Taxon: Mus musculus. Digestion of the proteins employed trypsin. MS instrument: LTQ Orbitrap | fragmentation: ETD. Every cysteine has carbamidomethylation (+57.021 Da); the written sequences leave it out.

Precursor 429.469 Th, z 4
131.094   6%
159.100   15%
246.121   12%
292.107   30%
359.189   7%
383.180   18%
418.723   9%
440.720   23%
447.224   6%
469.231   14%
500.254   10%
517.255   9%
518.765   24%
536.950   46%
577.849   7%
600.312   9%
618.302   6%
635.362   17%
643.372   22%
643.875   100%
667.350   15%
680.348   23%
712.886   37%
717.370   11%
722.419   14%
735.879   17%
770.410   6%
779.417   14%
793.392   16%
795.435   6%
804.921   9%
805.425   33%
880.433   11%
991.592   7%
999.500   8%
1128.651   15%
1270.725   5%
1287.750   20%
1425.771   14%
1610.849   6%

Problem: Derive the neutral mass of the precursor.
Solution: 1713.847 Da, where the mass equals 4 times (m/z − 1.00728).

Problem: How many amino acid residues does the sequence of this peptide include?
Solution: The peptide has 15 residues.

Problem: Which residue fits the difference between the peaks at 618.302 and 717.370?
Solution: Difference 99.068, in line with valine (V) (residue mass 99.068).

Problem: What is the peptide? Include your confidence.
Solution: CNKPTVYGVSPIHDK (99%)

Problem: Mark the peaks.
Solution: 795.435 is y(7), 131.094 is z(1), 246.121 is z(2), 383.180 is z(3), 680.348 is z(6), 779.417 is z(7), 418.723 is z(8)++, 999.500 is z(9), 500.254 is z(9)++, 600.312 is z(11)++, 712.886 is z(13)++, 292.107 is c(2), 517.255 is c(4), 618.302 is c(5), 717.370 is c(6), 359.189 is c(6)++, 880.433 is c(7), 440.720 is c(7)++, 469.231 is c(8)++, 518.765 is c(9)++, 667.350 is c(12)++, 735.879 is c(13)++, 793.392 is c(14)++, 1425.771 is z(13)+H

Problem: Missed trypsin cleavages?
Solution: No.

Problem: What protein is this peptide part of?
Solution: Tyrosine-protein kinase ABL2 (Abl2, Q4JIM5), residues 266 to 280.

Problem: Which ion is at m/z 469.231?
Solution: m/z 469.231 = c(8)++; the first 8 residues (CNKPTVYG), charge 2+.